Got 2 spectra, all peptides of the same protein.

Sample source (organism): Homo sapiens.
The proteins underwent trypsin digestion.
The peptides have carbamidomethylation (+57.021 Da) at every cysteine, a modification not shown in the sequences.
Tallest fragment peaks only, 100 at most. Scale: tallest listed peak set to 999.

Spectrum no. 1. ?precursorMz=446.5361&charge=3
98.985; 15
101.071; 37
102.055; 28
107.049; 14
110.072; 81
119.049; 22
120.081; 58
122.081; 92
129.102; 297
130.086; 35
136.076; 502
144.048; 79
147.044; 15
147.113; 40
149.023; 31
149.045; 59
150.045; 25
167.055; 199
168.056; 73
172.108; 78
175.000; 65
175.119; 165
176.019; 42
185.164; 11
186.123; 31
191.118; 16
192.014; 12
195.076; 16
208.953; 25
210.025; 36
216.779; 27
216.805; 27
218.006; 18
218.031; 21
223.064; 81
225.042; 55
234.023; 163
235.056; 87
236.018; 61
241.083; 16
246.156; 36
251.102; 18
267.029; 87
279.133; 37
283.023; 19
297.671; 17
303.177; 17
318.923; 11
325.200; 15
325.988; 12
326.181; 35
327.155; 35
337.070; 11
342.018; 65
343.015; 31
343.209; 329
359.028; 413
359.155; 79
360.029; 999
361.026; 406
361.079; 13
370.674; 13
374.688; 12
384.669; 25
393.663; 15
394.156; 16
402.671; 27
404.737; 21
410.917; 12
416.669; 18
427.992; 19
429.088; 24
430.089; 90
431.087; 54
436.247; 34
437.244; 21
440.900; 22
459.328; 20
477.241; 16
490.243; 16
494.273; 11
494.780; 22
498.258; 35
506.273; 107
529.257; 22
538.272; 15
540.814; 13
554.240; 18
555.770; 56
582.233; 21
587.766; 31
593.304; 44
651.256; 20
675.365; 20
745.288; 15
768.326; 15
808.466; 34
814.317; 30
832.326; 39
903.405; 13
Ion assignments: 136.076 imm. Y, 172.108 y3^2, 175.119 y1, 246.156 y2, 251.102 a2, 325.200 y3-18, 326.181 y3-17, 343.209 y3, 416.669 b6^2, 506.273 y4, 554.240 a4, 555.770 y9-64^2, 582.233 b4, 587.766 y9^2, 593.304 y5, 768.326 b6-64, 814.317 b6-18, 832.326 b6, 903.405 y7
Rank 1: YDRM(+15.99)YSYPAR [secure, 99%]

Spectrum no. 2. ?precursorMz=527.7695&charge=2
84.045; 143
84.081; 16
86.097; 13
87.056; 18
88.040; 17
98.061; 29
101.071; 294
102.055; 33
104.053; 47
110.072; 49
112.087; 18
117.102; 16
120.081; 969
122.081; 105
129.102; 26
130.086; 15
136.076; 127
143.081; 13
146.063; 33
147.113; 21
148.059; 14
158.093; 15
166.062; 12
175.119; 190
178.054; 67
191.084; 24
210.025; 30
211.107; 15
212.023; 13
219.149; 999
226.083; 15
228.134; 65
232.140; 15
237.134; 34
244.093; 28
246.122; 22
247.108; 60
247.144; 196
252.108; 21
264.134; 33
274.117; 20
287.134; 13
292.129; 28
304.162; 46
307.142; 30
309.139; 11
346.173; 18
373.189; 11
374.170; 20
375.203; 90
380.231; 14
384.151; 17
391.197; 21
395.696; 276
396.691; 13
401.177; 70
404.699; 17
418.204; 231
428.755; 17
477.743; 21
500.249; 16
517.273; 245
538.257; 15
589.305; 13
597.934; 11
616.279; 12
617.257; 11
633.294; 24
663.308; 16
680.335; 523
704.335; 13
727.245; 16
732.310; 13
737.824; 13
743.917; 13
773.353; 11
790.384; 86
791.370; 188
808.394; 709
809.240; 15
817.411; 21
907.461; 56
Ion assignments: 84.045 imm. E-18, 87.056 imm. N, 101.071 imm. Q, 102.055 imm. E, 112.087 imm. R-17, 120.081 imm. F, 136.076 imm. Y, 158.093 y1-17, 175.119 y1, 219.149 a2, 226.083 internal-NE-18, 228.134 internal-VQ, 244.093 internal-NE, 247.144 b2, 264.134 internal-QY-28, 287.134 y2-17, 292.129 internal-QY, 304.162 y2, 375.203 b3, 391.197 internal-VQY, 395.696 y6-18^2, 401.177 y3-17, 404.699 y6^2, 418.204 y3, 500.249 y4-17, 517.273 y4, 663.308 y5-17, 680.335 y5, 790.384 y6-18, 791.370 y6-17, 808.394 y6, 907.461 y7
Rank 1: FVQYVNER [secure, 99%]

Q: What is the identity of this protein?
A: Heterogeneous nuclear ribonucleoproteins C1/C2 (HNRNPC, P07910).

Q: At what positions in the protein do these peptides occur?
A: FVQYVNER (54-61), YDRMYSYPAR (133-142).

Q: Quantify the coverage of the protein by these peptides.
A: Residues covered: 18; residues in the protein: 306; coverage: 6%.